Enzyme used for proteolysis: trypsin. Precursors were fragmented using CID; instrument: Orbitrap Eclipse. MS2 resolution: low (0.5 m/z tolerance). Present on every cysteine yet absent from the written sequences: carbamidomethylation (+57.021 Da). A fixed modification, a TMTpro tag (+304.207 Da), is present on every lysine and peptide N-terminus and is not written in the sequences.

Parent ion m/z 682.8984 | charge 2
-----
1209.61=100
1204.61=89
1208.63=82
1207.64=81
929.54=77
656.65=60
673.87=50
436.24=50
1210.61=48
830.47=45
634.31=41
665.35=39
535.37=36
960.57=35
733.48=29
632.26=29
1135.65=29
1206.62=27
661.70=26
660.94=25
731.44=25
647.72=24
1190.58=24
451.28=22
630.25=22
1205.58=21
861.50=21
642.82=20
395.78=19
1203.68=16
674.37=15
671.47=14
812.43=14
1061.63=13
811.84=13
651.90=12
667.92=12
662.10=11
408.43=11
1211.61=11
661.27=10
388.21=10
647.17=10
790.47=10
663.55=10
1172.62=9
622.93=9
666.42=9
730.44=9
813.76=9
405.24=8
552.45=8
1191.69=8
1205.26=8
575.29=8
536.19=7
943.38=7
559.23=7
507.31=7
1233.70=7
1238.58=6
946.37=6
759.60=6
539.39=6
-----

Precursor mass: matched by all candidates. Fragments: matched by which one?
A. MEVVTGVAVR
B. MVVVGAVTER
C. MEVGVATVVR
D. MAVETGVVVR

Answer: B, MVVVGAVTER. Matches among the b and y ions: 3 for A, 15 for B, 3 for C and 6 for D.

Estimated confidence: confident
Peak assignments: y3-NH3 at 388.21; y3 at 405.24; b1 at 436.24; a2 at 507.31; b2 at 535.37; b2 iso1 at 536.19; y5 at 575.29; y6 at 632.26; b3 at 634.31; p-H2O++ at 673.87; y7 at 731.44; b4 at 733.48; b5 at 790.47; y8-H2O at 812.43; y8 at 830.47; b6 at 861.50; y9 at 929.54; b7 at 960.57; b8 at 1061.63; b9-H2O at 1172.62; b9 at 1190.58; b9 iso1 at 1191.69